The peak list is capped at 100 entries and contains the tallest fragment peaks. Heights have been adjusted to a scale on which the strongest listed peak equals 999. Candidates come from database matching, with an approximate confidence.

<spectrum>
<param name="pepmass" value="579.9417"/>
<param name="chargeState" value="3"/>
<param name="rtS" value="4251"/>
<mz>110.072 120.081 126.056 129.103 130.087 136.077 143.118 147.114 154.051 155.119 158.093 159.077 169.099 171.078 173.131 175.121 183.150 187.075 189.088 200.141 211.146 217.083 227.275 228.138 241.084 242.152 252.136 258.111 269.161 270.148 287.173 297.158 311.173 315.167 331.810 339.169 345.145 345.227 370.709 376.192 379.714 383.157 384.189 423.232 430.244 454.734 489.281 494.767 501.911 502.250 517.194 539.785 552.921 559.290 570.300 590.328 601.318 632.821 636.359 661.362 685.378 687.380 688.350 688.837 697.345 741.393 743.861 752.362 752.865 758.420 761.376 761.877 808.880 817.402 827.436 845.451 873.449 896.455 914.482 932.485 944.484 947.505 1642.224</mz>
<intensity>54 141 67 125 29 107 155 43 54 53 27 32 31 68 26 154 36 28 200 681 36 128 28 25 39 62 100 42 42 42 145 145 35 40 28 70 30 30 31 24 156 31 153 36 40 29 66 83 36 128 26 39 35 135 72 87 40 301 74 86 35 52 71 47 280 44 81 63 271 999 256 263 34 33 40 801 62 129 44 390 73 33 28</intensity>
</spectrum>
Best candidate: SEQEFQ[Deamidated]EQLESARR
Match confidence: very strong
Other possibilities: none
Calculated mass: 1736.7966 Da | Protein match: Methylcrotonoyl-CoA carboxylase subunit alpha, mitochondrial (MCCC1, Q96RQ3) | Taxon: Homo sapiens | Measured neutral mass: 1736.803 Da
Peak identities: 632.82 (y10++) | 697.35 (y11++) | 752.87 (y12-NH3++) | 761.88 (y12++ iso1) | 761.38 (y12++) | 189.09 (a2) | 175.12 (y1) | 120.08 (imm(F)) | 559.29 (y9++) | 217.08 (b2) | 494.77 (y8++) | 688.35 (y11-H2O++) | 752.36 (y12-H2O++) | 688.84 (y11-NH3++) | 601.32 (y5-NH3) | 430.24 (y7++) | 345.15 (b3) | 158.09 (y1-NH3)

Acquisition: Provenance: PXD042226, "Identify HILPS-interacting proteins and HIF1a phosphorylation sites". The sample analysed here came from Homo sapiens. Enzyme used for proteolysis: trypsin. Mass spectrometer: Q Exactive. Fragmentation method: HCD.